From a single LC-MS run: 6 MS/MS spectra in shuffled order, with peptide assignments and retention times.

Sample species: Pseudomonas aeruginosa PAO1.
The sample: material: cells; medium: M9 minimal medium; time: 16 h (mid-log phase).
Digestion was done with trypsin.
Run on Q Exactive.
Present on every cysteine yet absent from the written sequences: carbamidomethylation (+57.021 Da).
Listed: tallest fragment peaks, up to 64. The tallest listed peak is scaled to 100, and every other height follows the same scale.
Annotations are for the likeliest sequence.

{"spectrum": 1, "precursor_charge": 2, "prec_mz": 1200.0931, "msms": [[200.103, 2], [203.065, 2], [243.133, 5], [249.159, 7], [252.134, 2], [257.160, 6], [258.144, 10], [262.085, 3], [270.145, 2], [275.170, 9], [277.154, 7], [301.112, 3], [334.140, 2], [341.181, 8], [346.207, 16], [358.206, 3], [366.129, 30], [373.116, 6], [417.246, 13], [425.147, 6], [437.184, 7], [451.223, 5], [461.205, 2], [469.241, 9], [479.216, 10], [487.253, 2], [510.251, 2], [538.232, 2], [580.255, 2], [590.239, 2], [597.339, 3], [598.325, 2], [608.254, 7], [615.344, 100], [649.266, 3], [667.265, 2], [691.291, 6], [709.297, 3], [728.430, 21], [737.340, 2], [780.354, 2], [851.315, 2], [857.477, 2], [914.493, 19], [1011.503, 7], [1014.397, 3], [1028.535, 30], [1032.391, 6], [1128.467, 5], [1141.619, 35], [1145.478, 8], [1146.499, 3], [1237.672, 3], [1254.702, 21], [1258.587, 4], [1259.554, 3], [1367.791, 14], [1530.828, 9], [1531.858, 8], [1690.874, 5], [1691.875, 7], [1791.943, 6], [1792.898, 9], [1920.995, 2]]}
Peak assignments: 275.170 y2+ | 346.207 y3+ | 417.246 y4+ | 615.344 y6+ | 728.430 y7+ | 857.477 y8+ | 914.493 y9+ | 1028.535 y10+ | 1141.619 y11+ | 1254.702 y12+ | 1367.791 y13+ | 1690.874 y15+ | 1791.943 y16+ | 203.065 b2+ | 366.129 b3+ | 479.216 b4+ | 608.254 b5+ | 709.297 b6+ | 1032.391 b8+ | 1145.478 b9+ | 257.160 y2-H2O+ | 258.144 y2-NH3+ | 597.339 y6-H2O+ | 598.325 y6-NH3+ | 1011.503 y10-NH3+ | 1237.672 y12-NH3+ | 461.205 b4-H2O+ | 590.239 b5-H2O+ | 691.291 b6-H2O+ | 851.315 b7-H2O+ | 1014.397 b8-H2O+ | 200.103 int(AQ) | 243.133 int(LE) | 249.159 int(YL-CO) | 252.134 int(PTA-H2O) | 262.085 int(TC) | 270.145 int(PTA) | 277.154 int(YL) | 301.112 int(NGE) | 341.181 int(PTAA) | 425.147 int(TCY) | 437.184 int(CYL) | 469.241 int(PTAAQ) | 538.232 int(TCYL) | 1691.875 y15+ 13C
Proposed sequence: SDYLETCYLLLNGELPTAAQK 99%
Elution time: 179.2 minutes

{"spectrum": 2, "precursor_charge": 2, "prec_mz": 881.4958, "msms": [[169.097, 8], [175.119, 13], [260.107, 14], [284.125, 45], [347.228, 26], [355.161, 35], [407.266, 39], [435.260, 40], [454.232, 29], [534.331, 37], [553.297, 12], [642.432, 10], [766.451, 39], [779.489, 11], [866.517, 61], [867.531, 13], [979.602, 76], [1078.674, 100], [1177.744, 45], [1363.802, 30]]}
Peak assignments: 175.119 y1+ | 642.432 y5+ | 779.489 y6+ | 866.517 y7+ | 979.602 y8+ | 1078.674 y9+ | 1177.744 y10+ | 1363.802 y12+ | 766.451 y14++ | 169.097 int(PA) | 284.125 int(PAD) | 355.161 int(PADA) | 454.232 int(PADAV) | 553.297 int(PADAVV)
Proposed sequence: ETPADAVVISHQLLLR 99%
Elution time: 144.7 minutes

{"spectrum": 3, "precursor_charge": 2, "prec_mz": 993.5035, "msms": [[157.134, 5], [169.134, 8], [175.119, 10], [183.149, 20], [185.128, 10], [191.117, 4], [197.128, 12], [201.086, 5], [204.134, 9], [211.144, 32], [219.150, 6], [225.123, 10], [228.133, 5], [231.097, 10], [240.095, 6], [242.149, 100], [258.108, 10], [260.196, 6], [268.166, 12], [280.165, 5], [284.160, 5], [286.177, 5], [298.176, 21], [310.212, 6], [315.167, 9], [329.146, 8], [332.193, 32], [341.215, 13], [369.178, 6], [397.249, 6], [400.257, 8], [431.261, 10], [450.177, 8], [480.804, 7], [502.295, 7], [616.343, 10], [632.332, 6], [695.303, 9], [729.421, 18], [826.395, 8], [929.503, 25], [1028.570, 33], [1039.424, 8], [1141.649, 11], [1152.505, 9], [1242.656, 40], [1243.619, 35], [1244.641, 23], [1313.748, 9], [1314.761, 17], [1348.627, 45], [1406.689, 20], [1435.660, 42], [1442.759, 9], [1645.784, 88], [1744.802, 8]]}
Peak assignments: 175.119 y1+ | 450.177 y3+ | 1039.424 y8+ | 1152.505 y9+ | 1348.627 y11+ | 1435.660 y12+ | 1645.784 y14+ | 242.149 b2+ | 341.215 b3+ | 225.123 b2-NH3+ | 280.165 int(PIS-H2O) | 284.160 int(SPV) | 298.176 int(PIS) | 310.212 int(VPI)
Proposed sequence: IQVPISPVLEMTEVCDR 99%
Elution time: 172.8 minutes

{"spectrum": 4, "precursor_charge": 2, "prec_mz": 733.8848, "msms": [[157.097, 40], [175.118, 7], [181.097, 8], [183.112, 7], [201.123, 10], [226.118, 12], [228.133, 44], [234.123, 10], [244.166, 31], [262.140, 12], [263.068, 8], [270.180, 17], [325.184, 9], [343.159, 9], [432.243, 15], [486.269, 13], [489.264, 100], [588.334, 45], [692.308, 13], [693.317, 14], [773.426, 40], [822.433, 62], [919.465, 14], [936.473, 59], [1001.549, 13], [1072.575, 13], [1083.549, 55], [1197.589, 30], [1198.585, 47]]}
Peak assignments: 262.140 y2+ | 432.243 y4+ | 489.264 y5+ | 588.334 y6+ | 822.433 y8+ | 936.473 y9+ | 1083.549 y10+ | 1197.589 y11+ | 157.097 b2+ | 270.180 b3+ | 228.133 int(LN) | 343.159 int(GGLD)
Proposed sequence: GVLNFNSFVGGLDK 99%
Elution time: 174.3 minutes

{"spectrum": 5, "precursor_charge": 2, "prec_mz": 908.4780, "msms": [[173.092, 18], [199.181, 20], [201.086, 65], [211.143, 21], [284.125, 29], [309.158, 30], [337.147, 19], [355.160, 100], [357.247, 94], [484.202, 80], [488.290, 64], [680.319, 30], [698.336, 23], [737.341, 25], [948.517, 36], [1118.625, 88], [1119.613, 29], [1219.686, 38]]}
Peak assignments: 357.247 y3+ | 488.290 y4+ | 948.517 y8+ | 1118.625 y10+ | 1219.686 y11+ | 284.125 b3+ | 355.160 b4+ | 484.202 b5+ | 698.336 b7+ | 337.147 b4-H2O+ | 680.319 b7-H2O+ | 737.341 b8-H2O+ | 173.092 int(AT) | 201.086 int(AE) | 211.143 int(PI)
Proposed sequence: [Gln->pyro-Glu]-QATAELTGLAELFMPIK 99%
Elution time: 211.7 minutes

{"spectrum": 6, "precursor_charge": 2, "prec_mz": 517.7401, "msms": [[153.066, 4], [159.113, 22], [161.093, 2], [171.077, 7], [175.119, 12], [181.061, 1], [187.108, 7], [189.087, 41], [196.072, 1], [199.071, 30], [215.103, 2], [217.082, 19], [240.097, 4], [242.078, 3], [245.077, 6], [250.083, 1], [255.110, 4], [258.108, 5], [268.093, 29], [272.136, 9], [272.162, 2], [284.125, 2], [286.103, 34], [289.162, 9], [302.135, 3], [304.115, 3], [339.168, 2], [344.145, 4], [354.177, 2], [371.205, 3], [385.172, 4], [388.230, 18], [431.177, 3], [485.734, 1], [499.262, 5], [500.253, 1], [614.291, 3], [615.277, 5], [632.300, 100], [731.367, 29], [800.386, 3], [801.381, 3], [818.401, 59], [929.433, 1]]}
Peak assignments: 175.119 y1+ | 289.162 y2+ | 388.230 y3+ | 632.300 y5+ | 731.367 y6+ | 818.401 y7+ | 217.082 b2+ | 304.115 b3+ | 272.136 y2-NH3+ | 371.205 y3-NH3+ | 499.262 y4-H2O+ | 614.291 y5-H2O+ | 615.277 y5-NH3+ | 800.386 y7-H2O+ | 801.381 y7-NH3+ | 199.071 b2-H2O+ | 286.103 b3-H2O+ | 385.172 b4-H2O+ | 189.087 a2+ | 159.113 int(SV-CO) | 187.108 int(SV) | 215.103 int(VD) | 245.077 int(DE) | 284.125 int(SVD-H2O) | 302.135 int(SVD) | 344.145 int(VDE) | 431.177 int(SVDE)
Proposed sequence: DTSVDEVNR 99%
Elution time: 25.6 minutes